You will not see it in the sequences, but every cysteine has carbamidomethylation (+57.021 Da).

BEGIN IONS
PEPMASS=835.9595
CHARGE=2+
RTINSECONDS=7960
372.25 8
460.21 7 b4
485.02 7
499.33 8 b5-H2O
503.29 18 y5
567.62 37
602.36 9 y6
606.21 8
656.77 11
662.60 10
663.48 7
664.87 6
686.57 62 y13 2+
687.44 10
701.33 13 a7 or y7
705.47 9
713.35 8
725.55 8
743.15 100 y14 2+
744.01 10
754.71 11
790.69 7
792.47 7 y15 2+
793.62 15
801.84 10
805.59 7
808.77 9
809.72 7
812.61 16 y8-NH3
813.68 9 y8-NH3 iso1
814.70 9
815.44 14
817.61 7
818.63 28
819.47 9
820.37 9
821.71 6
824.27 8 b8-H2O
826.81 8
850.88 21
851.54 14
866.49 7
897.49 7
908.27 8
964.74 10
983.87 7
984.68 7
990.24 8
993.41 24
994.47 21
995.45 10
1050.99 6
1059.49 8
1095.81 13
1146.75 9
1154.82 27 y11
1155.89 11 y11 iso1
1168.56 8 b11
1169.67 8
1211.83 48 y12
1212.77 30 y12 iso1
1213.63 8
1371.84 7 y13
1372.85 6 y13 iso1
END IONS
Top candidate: SVLCGPDIQVVSVGIK, very strong
PTMs: only the fixed ones; Precursor mass error: -1.7 ppm; Backbone bonds with an ion: 7 of 15; Measured neutral mass: 1669.904 Da; Residues the ladder does not order: P6-V10, S12-K16

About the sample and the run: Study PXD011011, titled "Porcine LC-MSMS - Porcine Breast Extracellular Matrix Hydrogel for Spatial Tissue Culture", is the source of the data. The sample derives from Sus scrofa domesticus. Conditions of this sample: material: decellularized breast fatty tissue extracellular matrix. The proteins had been digested by trypsin. The instrument used was LTQ Orbitrap Elite. MS2 resolution: low (0.5 m/z tolerance).